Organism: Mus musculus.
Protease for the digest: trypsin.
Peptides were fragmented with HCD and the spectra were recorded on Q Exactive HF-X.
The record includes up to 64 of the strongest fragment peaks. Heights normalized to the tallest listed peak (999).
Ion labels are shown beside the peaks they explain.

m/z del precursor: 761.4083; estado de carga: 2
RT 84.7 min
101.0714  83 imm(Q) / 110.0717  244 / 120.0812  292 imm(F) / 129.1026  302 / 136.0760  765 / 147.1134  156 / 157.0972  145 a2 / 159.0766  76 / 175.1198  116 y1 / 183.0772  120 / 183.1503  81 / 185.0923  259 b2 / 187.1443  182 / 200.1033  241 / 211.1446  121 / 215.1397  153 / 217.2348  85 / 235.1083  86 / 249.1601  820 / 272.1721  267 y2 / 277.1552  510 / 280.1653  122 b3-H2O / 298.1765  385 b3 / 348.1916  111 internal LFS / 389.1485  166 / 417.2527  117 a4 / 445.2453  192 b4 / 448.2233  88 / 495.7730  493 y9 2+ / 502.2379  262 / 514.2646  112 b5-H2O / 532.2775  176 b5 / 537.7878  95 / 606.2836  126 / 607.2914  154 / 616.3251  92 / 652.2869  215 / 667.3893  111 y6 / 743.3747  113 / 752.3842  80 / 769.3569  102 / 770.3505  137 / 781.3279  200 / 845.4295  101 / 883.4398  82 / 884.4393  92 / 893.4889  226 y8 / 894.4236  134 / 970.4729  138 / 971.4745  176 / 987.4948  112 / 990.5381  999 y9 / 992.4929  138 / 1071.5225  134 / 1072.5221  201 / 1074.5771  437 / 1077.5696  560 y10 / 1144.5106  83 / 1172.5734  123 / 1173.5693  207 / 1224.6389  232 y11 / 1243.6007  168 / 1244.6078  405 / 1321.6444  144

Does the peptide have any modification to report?
No, nothing to report.

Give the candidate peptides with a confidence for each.
SPLFSPPEGPQLPR
Conf.: 99%

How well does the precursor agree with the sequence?
The calculated m/z equals 761.4066; accordingly, the error equals +2.2 ppm.

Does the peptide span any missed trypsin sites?
Count: 0.

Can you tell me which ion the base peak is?
For m/z 990.5381, the assignment is y9: the last 9 residues (PPEGPQLPR), charge 1+.

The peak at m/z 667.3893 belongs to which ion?
m/z 667.3893 represents y6, namely the last 6 residues (GPQLPR), charge 1+.